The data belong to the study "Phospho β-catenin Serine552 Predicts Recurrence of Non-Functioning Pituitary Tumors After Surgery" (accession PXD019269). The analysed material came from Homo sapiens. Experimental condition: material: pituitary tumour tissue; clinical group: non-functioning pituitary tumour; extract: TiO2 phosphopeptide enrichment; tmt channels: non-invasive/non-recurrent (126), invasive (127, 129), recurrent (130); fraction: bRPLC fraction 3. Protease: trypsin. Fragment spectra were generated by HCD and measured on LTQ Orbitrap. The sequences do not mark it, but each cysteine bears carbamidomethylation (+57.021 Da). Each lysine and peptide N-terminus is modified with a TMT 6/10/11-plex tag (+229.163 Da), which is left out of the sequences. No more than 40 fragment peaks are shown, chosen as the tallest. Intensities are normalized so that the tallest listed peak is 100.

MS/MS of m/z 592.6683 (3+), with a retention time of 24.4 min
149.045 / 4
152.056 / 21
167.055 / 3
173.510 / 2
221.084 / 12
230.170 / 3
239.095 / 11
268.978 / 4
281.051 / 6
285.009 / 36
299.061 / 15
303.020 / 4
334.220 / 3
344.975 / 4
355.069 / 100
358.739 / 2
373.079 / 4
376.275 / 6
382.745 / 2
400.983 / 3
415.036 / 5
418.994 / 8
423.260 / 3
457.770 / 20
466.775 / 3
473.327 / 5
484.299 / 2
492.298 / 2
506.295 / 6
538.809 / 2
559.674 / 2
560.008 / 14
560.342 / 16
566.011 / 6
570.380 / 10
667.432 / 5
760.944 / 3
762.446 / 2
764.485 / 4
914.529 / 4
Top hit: KEES(ph)PPPPK
Est. probability: 99%
Mods: phosphorylation on S4; Elemental formula: C69[13C]12H134N14[15N]3O24P; Precursor error: -0.5 ppm; Backbone bonds with an ion: 7 of 8; Protein match: RNA-binding protein 6 (RBM6, P78332); Order taken from the database: K1-E2
What each peak is: y1 = 376.28; y2 = 473.33; y3 = 570.38; y4 = 667.43; y4++ = 334.22; y5 = 764.49; y5++ = 382.75; b2++ = 358.74; b3++ = 423.26; b4-H3PO4 = 914.53; b4-H3PO4++ = 457.77; b5-H3PO4++ = 506.30; precursor-H3PO4+++ = 560.01; whole tag = 230.17; precursor-H3PO4+++ 13C = 560.34